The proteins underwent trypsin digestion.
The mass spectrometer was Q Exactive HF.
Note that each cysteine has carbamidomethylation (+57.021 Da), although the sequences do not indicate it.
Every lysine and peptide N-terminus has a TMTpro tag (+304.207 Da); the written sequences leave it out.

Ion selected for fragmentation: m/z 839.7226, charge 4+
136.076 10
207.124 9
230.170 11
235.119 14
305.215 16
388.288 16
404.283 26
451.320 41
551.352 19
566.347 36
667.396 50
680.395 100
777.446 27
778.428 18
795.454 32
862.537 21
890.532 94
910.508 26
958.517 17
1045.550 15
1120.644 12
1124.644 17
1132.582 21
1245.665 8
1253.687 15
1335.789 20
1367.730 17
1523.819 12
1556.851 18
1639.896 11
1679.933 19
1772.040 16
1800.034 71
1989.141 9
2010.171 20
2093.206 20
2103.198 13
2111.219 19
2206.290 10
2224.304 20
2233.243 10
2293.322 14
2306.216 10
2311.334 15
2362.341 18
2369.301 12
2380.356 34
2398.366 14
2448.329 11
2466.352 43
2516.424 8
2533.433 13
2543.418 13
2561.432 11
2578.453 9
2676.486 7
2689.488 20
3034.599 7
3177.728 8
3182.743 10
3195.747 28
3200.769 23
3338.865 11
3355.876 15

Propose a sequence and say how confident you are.
VFEPLPHENKPLTLSSYQTDK
Posterior probability: 99%
Other candidates: none found

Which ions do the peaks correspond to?
136.076 imm Y, 207.124 int(PH-28), 235.119 int(PH), 305.215 intact tag, 404.283 b1, 451.320 y1, 551.352 b2, 566.347 y2, 667.396 y3, 680.395 b3, 777.446 b4, 778.428 y4-17, 795.454 y4, 862.537 a5, 890.532 b5, 910.508 int(PHENK), 958.517 y5, 1045.550 y6, 1124.644 b7, 1132.582 y7, 1245.665 y8, 1253.687 b8, 1367.730 b9, 1556.851 y11, 1772.040 a10, 1800.034 b10, 1989.141 y12, 2010.171 b12, 2093.206 b13-18, 2103.198 y13, 2111.219 b13, 2206.290 b14-18, 2224.304 b14, 2293.322 b15-18, 2311.334 b15, 2369.301 y15, 2380.356 b16-18, 2398.366 b16, 2448.329 y16-18, 2466.352 y16, 2533.433 a17, 2543.418 b17-18, 2561.432 b17, 2676.486 y18, 2689.488 b18, 3355.876 parent